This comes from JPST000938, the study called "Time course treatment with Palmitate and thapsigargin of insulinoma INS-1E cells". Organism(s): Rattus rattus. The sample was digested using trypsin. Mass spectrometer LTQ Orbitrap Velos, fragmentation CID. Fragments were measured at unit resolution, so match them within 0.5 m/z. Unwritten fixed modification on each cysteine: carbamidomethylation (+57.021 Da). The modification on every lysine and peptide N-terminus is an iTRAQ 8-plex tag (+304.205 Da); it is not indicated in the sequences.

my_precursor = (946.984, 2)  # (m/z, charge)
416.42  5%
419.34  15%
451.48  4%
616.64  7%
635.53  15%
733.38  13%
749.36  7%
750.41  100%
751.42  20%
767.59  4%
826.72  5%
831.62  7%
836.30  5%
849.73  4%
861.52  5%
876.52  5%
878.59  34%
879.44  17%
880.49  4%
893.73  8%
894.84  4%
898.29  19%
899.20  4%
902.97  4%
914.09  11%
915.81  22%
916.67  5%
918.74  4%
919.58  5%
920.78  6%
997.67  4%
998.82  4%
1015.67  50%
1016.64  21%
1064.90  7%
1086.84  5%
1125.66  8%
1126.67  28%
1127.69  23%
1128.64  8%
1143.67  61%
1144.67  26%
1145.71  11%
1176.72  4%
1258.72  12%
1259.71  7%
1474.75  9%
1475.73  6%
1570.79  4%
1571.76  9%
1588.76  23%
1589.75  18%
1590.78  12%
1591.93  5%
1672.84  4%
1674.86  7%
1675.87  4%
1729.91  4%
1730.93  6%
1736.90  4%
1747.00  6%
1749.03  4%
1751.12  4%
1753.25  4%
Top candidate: NSEDQPSGGTTVLQR 0.99
Molecular formula: C70[13C]7H129N24[15N]O30 | Source protein: Angiomotin (Amot, A0A0G2JX94) | Residues: 3-17 | Observed mass: 1891.953 Da
What each peak is: 831.62 is y8; 1015.67 is y10; 1143.67 is y11; 1258.72 is y12; 1474.75 is y14; 419.34 is b1; 635.53 is b3; 750.41 is b4; 878.59 is b5; 1176.72 is b9; 997.67 is y10-H2O; 1125.66 is y11-H2O; 1126.67 is y11-NH3; 733.38 is b4-NH3; 861.52 is b5-NH3; 751.42 is b4 isotope; 879.44 is b5 isotope; 1016.64 is y10 isotope; 1127.69 is y11-NH3 isotope; 1144.67 is y11 isotope; 1475.73 is y14 isotope